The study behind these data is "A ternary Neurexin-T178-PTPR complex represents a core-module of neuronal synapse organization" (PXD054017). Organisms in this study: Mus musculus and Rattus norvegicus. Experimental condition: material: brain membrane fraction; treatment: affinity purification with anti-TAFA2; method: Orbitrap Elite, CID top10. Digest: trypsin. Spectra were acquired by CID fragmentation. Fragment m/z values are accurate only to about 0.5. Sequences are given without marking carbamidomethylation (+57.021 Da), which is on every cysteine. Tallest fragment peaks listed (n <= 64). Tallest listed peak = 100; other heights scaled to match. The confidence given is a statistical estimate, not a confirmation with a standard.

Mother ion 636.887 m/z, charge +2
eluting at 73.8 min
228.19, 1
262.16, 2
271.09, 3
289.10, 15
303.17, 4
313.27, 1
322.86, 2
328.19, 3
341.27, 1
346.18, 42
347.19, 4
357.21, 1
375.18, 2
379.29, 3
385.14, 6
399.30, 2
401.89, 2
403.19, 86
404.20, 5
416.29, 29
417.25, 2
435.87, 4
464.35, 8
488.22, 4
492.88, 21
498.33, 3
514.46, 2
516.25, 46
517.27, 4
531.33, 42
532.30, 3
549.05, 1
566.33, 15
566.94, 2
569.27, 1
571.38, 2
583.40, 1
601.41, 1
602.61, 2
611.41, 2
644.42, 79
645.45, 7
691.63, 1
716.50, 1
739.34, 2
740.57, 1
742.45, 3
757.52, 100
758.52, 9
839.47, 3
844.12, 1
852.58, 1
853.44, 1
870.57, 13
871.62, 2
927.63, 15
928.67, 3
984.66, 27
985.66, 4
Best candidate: (+27.99)-IFGGLILDIKR
Estimated confidence: possible
Close rivals: (+27.99)-LFGGLILDIKR [possible]
Annotated peaks (top candidate): 757.52 = y6 | 403.19 = b4 | 644.42 = y5 | 516.25 = b5 | 346.18 = b3 | 531.33 = y4 | 416.29 = y3 | 984.66 = y9 | 492.88 = y9^2 | 566.33 = y10^2 | 927.63 = y8 | 289.10 = b2 | 870.57 = y7 | 758.52 = y6 isotope | 464.35 = y8^2 | 645.45 = y5 isotope | 385.14 = b4-H2O | 404.20 = b4 isotope | 985.66 = y9 isotope | 435.87 = y7^2 | 303.17 = y2 | 488.22 = a5 | 517.27 = b5 isotope | 379.29 = y6^2 | 742.45 = b7 | 839.47 = b8-H2O | 532.30 = y4 isotope | 928.67 = y8 isotope | 498.33 = b5-H2O | 328.19 = b3-H2O | 271.09 = b2-H2O | 871.62 = y7 isotope | 417.25 = y3 isotope